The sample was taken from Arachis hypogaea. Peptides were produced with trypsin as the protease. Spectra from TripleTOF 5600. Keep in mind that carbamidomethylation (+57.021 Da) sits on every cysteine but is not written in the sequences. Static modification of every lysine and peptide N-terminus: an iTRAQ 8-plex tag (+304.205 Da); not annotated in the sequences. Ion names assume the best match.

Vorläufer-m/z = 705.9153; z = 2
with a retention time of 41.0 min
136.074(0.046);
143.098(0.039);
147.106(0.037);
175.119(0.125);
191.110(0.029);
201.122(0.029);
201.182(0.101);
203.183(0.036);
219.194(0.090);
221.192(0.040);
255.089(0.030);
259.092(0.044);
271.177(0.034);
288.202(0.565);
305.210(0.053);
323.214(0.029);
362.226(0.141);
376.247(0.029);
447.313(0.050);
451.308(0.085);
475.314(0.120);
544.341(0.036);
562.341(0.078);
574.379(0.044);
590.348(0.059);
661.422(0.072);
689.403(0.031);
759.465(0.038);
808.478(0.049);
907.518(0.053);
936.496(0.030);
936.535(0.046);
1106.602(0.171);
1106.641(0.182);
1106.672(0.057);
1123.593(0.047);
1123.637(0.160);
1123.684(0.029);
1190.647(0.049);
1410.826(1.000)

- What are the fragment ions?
  1410.83,parent
288.20,y2
1123.64,b8
175.12,y1
475.31,b2
562.34,b3
661.42,b4
305.21,whole tag
808.48,b5
544.34,b3-H2O
271.18,y2-NH3

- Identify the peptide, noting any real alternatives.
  {"GLSVFISDIR": 0.99}

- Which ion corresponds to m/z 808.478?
  That peak, m/z 808.478, is b5: the first 5 residues (GLSVF), charge 1+.

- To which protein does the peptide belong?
  AP-2 complex subunit alpha (Ahy_A08g039418, A0A445BW90), residues 8 to 17; the same sequence is also encoded elsewhere (other genes: 1).

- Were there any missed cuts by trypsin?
  No site was missed.

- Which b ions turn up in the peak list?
  b2, b3, b4, b5 and b8.